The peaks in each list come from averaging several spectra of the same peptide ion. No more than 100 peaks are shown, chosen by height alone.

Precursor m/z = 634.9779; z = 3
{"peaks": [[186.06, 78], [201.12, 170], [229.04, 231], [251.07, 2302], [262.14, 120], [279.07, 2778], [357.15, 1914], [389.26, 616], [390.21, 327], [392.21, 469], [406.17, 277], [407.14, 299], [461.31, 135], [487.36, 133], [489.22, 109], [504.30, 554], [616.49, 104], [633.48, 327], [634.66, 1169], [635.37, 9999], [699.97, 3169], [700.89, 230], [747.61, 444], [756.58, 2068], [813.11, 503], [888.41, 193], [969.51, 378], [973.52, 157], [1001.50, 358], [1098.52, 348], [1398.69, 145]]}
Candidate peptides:
1. DYIIN[Deamidated]GQEAQHQVSTAK: 90%
Mods: deamidation on N5
Formula: C81H127N23O30
Backbone bonds with an ion: 5 of 16
Source protein: Hexuronate transporter (exuT, P0AA78)
Organism: Escherichia coli
Residues the ladder does not order: D1-Y2, I4-Q7, A9-V13, S14-K17
Annotation: y4 (406.17), y9 (969.51), y10 (1098.52), y14^2 (756.58), y15^2 (813.11), b2 (279.07), b3 (392.21), y2-17 (201.12), y4-17 (389.26), y14-18^2 (747.61), b2-17 (262.14), a2 (251.07), y13^2 or b12^2 (699.97)

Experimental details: The sample derives from Escherichia coli. Fragmentation used: HCD. MS2 resolution: low (0.5 m/z tolerance).